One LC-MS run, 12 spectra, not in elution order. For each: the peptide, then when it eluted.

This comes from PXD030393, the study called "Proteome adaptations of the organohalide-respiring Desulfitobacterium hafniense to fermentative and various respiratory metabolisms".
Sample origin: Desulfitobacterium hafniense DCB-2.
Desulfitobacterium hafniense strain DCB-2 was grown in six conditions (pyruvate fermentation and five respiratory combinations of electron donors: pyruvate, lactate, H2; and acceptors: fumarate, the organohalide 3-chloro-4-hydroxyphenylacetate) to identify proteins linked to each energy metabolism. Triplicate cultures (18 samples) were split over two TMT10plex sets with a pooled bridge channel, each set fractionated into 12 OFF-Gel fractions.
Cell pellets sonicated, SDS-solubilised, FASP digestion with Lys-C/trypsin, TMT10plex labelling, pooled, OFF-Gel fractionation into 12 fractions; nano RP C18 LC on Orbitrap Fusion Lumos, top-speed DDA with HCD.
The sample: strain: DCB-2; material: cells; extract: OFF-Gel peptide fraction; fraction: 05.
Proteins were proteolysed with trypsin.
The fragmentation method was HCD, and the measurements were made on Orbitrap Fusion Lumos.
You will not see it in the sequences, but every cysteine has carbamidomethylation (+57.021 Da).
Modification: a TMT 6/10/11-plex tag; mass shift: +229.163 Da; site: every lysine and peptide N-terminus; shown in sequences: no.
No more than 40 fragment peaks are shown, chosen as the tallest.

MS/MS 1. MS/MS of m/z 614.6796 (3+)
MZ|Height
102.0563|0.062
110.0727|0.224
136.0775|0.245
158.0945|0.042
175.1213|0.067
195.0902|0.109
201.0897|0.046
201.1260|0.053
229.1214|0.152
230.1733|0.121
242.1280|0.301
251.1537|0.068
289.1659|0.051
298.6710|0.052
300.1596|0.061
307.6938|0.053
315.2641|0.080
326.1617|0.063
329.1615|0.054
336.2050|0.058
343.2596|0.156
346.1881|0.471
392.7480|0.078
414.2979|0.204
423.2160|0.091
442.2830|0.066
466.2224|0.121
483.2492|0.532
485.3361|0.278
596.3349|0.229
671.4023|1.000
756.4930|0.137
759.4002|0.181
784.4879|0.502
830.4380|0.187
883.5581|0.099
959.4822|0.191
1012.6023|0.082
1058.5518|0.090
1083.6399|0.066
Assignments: y1 +R at 175.1213 | y3 +GG at 289.1659 | y4 +G at 346.1881 | y5 +H at 483.2492 | y5^2 at 242.1280 | y6 +I at 596.3349 | y6^2 at 298.6710 | y7 +Y at 759.4002 | y8 +A at 830.4380 | y9 +E at 959.4822 | y10 +V at 1058.5518 | b1 +I at 343.2596 | b2 +A at 414.2979 | b3 +A at 485.3361 | b5 +EG at 671.4023 | b6 +I at 784.4879 | b7 +V at 883.5581 | b8 +E at 1012.6023 | b9 +A at 1083.6399 | y1-NH3 at 158.0945 | y4-NH3 at 329.1615 | y5-NH3 at 466.2224 | a1 at 315.2641 | a6 at 756.4930 | internal-HG at 195.0902 | internal-AE at 201.0897 | internal-VE-CO at 201.1260 | internal-VE at 229.1214 | internal-IH at 251.1537 | internal-EGI at 300.1596 | immonium E at 102.0563 | immonium H at 110.0727 | immonium Y at 136.0775 | cleaved tag at 230.1733
Plausible peptides: {"IAAEGIVEAYIHGGGR": 0.99}
Recorded at 100.6 min

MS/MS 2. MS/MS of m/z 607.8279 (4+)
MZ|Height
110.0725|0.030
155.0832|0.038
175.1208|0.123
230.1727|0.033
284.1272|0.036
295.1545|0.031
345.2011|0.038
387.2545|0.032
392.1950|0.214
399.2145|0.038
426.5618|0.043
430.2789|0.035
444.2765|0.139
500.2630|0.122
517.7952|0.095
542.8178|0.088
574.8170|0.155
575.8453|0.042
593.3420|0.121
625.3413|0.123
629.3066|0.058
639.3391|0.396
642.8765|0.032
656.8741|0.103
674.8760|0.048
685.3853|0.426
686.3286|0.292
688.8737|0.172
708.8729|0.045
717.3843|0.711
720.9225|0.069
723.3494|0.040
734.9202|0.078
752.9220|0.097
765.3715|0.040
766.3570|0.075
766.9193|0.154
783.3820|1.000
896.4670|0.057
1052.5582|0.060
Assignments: y1 +R at 175.1208 | y3 +SH at 399.2145 | y4 +T at 500.2630 | y5 +E at 629.3066 | y6 +G at 686.3286 | y7 +P at 783.3820 | y7^2 at 392.1950 | y8 +I at 896.4670 | y10 +GV at 1052.5582 | b1 +D at 345.2011 | b3^2 +KA at 387.2545 | b4^2 +N at 444.2765 | b5^2 +M(ox) at 517.7952 | b6^2 +N at 574.8170 | b7^2 +E at 639.3391 | b8^2 +V at 688.8737 | b9^2 +G at 717.3843 | b10^2 +V at 766.9193 | y2-NH3 at 295.1545 | y7-H2O at 765.3715 | y7-NH3 at 766.3570 | b9-NH3^2 at 708.8729 | internal-PG at 155.0832 | internal-PGE at 284.1272 | immonium H at 110.0725 | cleaved tag at 230.1727
Plausible peptides: {"DKANM(ox)NEVGVIPGETSHR": 0.99}
Recorded at 62.0 min

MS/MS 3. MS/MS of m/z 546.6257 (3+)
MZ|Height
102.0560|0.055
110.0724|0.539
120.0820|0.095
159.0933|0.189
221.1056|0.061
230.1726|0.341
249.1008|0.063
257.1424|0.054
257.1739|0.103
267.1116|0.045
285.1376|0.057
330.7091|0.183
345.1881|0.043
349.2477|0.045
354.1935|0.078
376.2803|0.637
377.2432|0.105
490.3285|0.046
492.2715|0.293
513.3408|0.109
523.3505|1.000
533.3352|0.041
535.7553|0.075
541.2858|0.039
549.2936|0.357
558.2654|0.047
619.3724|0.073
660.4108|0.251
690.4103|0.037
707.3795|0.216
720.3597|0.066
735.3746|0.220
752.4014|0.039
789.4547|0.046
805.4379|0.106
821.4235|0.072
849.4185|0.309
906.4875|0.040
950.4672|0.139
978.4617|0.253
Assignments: y1 +K at 376.2803 | y2 +F at 523.3505 | y3 +H at 660.4108 | y3^2 at 330.7091 | y4 +E at 789.4547 | b1 +F at 377.2432 | b2 +D at 492.2715 | b3 +G at 549.2936 | b4 +W at 735.3746 | b5 +N at 849.4185 | b6 +E at 978.4617 | b7^2 +H at 558.2654 | a1 at 349.2477 | a4 at 707.3795 | a5 at 821.4235 | a6 at 950.4672 | internal-EH-H2O at 249.1008 | internal-HF-CO at 257.1424 | internal-EH at 267.1116 | internal-HF at 285.1376 | immonium E at 102.0560 | immonium H at 110.0724 | immonium F at 120.0820 | immonium W at 159.0933 | cleaved tag at 230.1726
Plausible peptides: {"FDGWNEHFK": 0.99}
Recorded at 85.1 min

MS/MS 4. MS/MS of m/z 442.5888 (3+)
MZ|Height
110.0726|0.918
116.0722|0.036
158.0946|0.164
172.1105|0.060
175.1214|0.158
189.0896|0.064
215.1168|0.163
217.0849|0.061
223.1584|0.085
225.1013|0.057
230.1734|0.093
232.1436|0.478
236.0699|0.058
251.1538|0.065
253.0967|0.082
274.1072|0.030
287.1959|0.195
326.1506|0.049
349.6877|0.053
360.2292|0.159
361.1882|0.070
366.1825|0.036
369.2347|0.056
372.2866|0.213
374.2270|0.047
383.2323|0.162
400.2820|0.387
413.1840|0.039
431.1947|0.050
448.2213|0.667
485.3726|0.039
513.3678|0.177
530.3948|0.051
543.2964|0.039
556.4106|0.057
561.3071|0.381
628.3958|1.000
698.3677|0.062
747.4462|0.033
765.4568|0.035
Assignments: y1 +R at 175.1214 | y2 +G at 232.1436 | y3 +E at 361.1882 | y4 +S at 448.2213 | y5 +L at 561.3071 | y6 +H at 698.3677 | y6^2 at 349.6877 | b1 +G at 287.1959 | b2 +I at 400.2820 | b3 +L at 513.3678 | b4 +D at 628.3958 | b5 +H at 765.4568 | b5^2 at 383.2323 | y1-NH3 at 158.0946 | y2-NH3 at 215.1168 | y4-NH3 at 431.1947 | y5-H2O at 543.2964 | b5-H2O at 747.4462 | b5-H2O^2 at 374.2270 | a2 at 372.2866 | a3 at 485.3726 | internal-SE-CO at 189.0896 | internal-SE at 217.0849 | internal-HL-CO at 223.1584 | internal-DH-CO at 225.1013 | internal-HL at 251.1538 | internal-DH at 253.0967 | internal-SEG at 274.1072 | internal-LDH at 366.1825 | immonium H at 110.0726 | cleaved tag at 230.1734
Plausible peptides: {"GILDHLSEGR": 0.99}
Recorded at 75.2 min

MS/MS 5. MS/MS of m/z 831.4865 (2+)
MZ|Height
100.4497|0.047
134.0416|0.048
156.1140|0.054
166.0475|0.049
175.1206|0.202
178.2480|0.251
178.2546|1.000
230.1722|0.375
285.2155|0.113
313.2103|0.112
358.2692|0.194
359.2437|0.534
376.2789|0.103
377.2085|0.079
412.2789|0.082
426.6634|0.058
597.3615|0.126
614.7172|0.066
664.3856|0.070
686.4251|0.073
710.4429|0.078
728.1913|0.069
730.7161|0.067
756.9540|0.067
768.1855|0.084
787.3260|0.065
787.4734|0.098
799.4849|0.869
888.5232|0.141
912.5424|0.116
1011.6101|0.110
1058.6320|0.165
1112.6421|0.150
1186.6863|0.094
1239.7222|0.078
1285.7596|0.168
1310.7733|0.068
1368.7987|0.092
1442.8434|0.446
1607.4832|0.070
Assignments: y1 +R at 175.1206 | y3 +AI at 359.2437 | y6 +VID at 686.4251 | y7 +T at 787.4734 | y8 +T at 888.5232 | y10 +GL at 1058.6320 | y11 +Q at 1186.6863 | y12 +V at 1285.7596 | b1 +M(ox) at 377.2085 | b2-CH4SO at 412.2789 | b4-CH4SO at 597.3615 | b5-CH4SO at 710.4429 | b7-CH4SO at 912.5424 | b8-CH4SO at 1011.6101 | b10-CH4SO at 1239.7222 | p-CH4SO^2 at 799.4849 | cleaved tag at 230.1722
Plausible peptides: {"M(ox)VQGLTTVIDAIR": 0.99}
Recorded at 105.1 min

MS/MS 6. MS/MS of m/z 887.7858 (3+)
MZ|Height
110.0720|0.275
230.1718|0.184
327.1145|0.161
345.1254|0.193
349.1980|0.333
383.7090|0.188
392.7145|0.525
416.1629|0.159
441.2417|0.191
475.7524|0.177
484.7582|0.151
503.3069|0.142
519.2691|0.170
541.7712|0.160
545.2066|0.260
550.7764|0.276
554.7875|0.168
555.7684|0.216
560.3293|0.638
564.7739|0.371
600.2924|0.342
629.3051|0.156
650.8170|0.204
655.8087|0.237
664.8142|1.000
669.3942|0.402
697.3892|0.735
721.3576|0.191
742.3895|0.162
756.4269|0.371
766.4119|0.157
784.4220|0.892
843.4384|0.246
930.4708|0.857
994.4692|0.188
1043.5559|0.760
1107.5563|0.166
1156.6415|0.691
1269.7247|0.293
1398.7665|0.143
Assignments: y8 at 994.4692 | y9 +L at 1107.5563 | b3 +VSS at 503.3069 | b4 +G at 560.3293 | b5 +H at 697.3892 | b5^2 at 349.1980 | b6 +S at 784.4220 | b6^2 at 392.7145 | b7^2 +P at 441.2417 | b8^2 +S at 484.7582 | b9^2 +C at 564.7739 | b10^2 +A at 600.2924 | b11^2 +E at 664.8142 | b12^2 +I at 721.3576 | y5-CH4SO at 629.3051 | y6-CH4SO at 742.3895 | y7-CH4SO at 843.4384 | y8-CH4SO at 930.4708 | y9-CH4SO at 1043.5559 | y10-CH4SO at 1156.6415 | y11-CH4SO at 1269.7247 | y12-CH4SO at 1398.7665 | b6-H2O at 766.4119 | b6-H2O^2 at 383.7090 | b8-H2O^2 at 475.7524 | b9-H2O^2 at 555.7684 | b11-H2O^2 at 655.8087 | a5 at 669.3942 | a6 at 756.4269 | internal-PSC-H2O at 327.1145 | internal-PSC at 345.1254 | internal-PSCA at 416.1629 | internal-PSCAE at 545.2066 | immonium H at 110.0720 | cleaved tag at 230.1718
Plausible peptides: {"VSSGHSPSCAEILLSTIQEM(ox)NR": 0.99}
Recorded at 93.2 min

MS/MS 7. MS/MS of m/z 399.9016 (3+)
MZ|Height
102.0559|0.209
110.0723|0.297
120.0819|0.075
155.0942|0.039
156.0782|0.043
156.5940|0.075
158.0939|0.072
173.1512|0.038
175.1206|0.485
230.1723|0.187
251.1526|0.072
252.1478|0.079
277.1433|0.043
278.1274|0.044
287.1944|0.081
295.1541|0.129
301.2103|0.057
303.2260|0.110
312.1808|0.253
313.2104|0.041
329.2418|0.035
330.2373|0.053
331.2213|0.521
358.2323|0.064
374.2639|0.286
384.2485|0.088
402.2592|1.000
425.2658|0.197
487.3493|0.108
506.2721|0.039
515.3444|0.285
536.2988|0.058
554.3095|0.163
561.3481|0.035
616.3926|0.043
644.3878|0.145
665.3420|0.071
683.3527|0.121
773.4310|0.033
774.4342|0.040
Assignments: y1 +R at 175.1206 | y2 +H at 312.1808 | y2^2 at 156.5940 | y3 +L at 425.2658 | y4 +E at 554.3095 | y5 +E at 683.3527 | b1 +T at 331.2213 | b2 +A at 402.2592 | b3 +I at 515.3444 | b4 +E at 644.3878 | b5 +E at 773.4310 | y1-NH3 at 158.0939 | y2-NH3 at 295.1541 | y4-H2O at 536.2988 | y5-H2O at 665.3420 | b2-H2O at 384.2485 | a1 at 303.2260 | a2 at 374.2639 | a3 at 487.3493 | a4 at 616.3926 | internal-LH at 251.1526 | immonium E at 102.0559 | immonium H at 110.0723 | cleaved tag at 230.1723
Plausible peptides: {"TAIEELHR": 0.99}
Recorded at 59.7 min

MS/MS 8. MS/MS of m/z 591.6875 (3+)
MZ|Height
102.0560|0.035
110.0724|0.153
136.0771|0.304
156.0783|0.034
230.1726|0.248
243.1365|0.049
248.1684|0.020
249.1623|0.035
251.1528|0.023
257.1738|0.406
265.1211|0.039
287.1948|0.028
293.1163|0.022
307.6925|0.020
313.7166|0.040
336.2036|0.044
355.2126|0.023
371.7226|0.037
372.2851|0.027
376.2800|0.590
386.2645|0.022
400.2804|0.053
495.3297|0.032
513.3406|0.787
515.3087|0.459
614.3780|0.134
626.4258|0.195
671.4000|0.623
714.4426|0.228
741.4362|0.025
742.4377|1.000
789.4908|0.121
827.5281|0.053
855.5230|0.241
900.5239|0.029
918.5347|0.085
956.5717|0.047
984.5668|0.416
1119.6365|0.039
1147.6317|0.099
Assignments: y1 +K at 376.2800 | y2 +H at 513.3406 | y2^2 at 257.1738 | y3 +I at 626.4258 | y3^2 at 313.7166 | y4 +Y at 789.4908 | y5 +E at 918.5347 | b1 +G at 287.1948 | b2 +L at 400.2804 | b3 +D at 515.3087 | b4 +V at 614.3780 | b5 +G at 671.4000 | b6 +A at 742.4377 | b7 +I at 855.5230 | b8 +E at 984.5668 | b9 +Y at 1147.6317 | y2-H2O at 495.3297 | y5-H2O at 900.5239 | a2 at 372.2851 | a6 at 714.4426 | a7 at 827.5281 | a8 at 956.5717 | a9 at 1119.6365 | internal-IE at 243.1365 | internal-IH at 251.1528 | internal-EY-CO at 265.1211 | internal-EY at 293.1163 | immonium E at 102.0560 | immonium H at 110.0724 | immonium Y at 136.0771 | cleaved tag at 230.1726
Plausible peptides: {"GLDVGAIEYIHK": 0.99}
Recorded at 92.7 min

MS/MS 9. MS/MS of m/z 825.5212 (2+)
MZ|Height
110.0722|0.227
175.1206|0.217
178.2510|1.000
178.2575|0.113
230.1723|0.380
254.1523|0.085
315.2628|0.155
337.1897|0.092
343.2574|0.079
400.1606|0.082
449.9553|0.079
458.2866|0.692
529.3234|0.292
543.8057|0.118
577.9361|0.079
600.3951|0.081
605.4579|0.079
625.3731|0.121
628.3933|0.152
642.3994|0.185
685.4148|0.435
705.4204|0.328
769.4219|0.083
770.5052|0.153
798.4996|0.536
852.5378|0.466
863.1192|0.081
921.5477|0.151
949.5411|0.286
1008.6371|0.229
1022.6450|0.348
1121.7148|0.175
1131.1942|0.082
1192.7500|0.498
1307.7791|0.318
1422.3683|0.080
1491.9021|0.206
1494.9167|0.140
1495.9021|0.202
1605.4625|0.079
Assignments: y1 +R at 175.1206 | y6 at 642.3994 | y8 +PL at 852.5378 | y10 +GL at 1022.6450 | y11 +V at 1121.7148 | y12 +A at 1192.7500 | y13 +D at 1307.7791 | b1 +L at 343.2574 | b2 +D at 458.2866 | b3 +A at 529.3234 | b4 +V at 628.3933 | b5 +G at 685.4148 | b6 +L at 798.4996 | b8 +PL at 1008.6371 | y6-NH3 at 625.3731 | a1 at 315.2628 | a4 at 600.3951 | a6 at 770.5052 | internal-PGV at 254.1523 | cleaved tag at 230.1723
Plausible peptides: {"LDAVGLPLPGVTLR": 0.99}
Recorded at 117.8 min

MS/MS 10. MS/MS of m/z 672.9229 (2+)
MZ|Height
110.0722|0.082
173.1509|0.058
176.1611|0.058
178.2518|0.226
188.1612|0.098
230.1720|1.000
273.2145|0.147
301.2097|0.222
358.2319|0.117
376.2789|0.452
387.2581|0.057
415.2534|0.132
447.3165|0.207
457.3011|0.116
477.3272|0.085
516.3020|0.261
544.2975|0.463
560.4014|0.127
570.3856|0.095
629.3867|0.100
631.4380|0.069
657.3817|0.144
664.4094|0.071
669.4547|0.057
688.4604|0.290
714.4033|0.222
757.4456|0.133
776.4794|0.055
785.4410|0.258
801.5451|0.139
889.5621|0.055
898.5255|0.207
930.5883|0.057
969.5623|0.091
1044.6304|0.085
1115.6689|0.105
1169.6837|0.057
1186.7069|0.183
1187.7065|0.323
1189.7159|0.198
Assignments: y1 +K at 376.2789 | y2 +A at 447.3165 | y3 +L at 560.4014 | y4 +A at 631.4380 | y5 +G at 688.4604 | y6 +I at 801.5451 | y7 +E at 930.5883 | y8 +N at 1044.6304 | b1 +A at 301.2097 | b2 +N at 415.2534 | b3 +E at 544.2975 | b4 +I at 657.3817 | b5 +G at 714.4033 | b6 +A at 785.4410 | b7 +L at 898.5255 | b8 +A at 969.5623 | a1 at 273.2145 | a2 at 387.2581 | a3 at 516.3020 | a4 at 629.3867 | a6 at 757.4456 | p-NH3^2 at 664.4094 | cleaved tag at 230.1720
Plausible peptides: {"ANEIGALAK": 0.99}
Recorded at 78.8 min

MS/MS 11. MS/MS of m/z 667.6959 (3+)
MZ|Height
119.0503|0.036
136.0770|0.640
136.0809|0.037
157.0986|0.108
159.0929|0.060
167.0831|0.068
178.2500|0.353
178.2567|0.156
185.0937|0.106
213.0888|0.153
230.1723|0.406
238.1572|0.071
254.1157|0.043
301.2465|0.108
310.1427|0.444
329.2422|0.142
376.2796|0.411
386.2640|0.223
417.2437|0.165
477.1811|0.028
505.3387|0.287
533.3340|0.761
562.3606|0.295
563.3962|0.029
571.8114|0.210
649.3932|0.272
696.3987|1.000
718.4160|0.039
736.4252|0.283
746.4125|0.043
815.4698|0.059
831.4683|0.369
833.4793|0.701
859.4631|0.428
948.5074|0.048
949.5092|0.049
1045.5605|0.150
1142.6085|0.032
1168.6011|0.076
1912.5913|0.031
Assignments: y1 +K at 376.2796 | y2 +W at 562.3606 | y3 +S at 649.3932 | y4 +S at 736.4252 | y5 +P at 833.4793 | y5^2 at 417.2437 | y6 +D at 948.5074 | y7 +P at 1045.5605 | y8 +P at 1142.6085 | y8^2 at 571.8114 | b1 +V at 329.2422 | b2 +G at 386.2640 | b3 +F at 533.3340 | b4 +Y at 696.3987 | b5 +Y at 859.4631 | b8 +PPD at 1168.6011 | y4-H2O at 718.4160 | y5-H2O at 815.4698 | a1 at 301.2465 | a3 at 505.3387 | a5 at 831.4683 | internal-PS-CO at 157.0986 | internal-PS-H2O at 167.0831 | internal-PS at 185.0937 | internal-PD at 213.0888 | internal-PPD at 310.1427 | immonium Y at 136.0770 | immonium W at 159.0929 | cleaved tag at 230.1723 | y6 M+1 at 949.5092
Plausible peptides: {"VGFYYPPDPSSWK": 0.99}
Recorded at 106.1 min

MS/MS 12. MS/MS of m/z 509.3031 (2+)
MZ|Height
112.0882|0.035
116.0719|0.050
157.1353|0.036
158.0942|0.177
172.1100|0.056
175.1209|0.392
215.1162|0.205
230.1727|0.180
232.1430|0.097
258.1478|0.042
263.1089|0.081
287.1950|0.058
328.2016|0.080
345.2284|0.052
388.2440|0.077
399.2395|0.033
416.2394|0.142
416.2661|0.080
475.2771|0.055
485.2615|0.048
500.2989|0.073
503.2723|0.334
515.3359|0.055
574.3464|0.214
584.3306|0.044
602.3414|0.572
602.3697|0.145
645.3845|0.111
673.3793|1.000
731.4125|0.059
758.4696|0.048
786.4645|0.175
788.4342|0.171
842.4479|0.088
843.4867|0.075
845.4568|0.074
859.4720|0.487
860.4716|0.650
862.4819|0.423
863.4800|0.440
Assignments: y1 +R at 175.1209 | y2 +G at 232.1430 | y3 +I at 345.2284 | y4 +A at 416.2661 | y5 +V at 515.3359 | y6 +S at 602.3697 | y7 +E at 731.4125 | b1 +G at 287.1950 | b2 +E at 416.2394 | b3 +S at 503.2723 | b4 +V at 602.3414 | b5 +A at 673.3793 | b6 +I at 786.4645 | b7 +G at 843.4867 | y1-NH3 at 158.0942 | y2-NH3 at 215.1162 | y3-NH3 at 328.2016 | y4-NH3 at 399.2395 | b3-H2O at 485.2615 | b4-H2O at 584.3306 | a2 at 388.2440 | a3 at 475.2771 | a4 at 574.3464 | a5 at 645.3845 | a6 at 758.4696 | p-H2O^2 at 500.2989 | internal-SVA at 258.1478 | immonium R-NH3 at 112.0882 | cleaved tag at 230.1727
Plausible peptides: {"GESVAIGR": 0.99}
Recorded at 56.7 min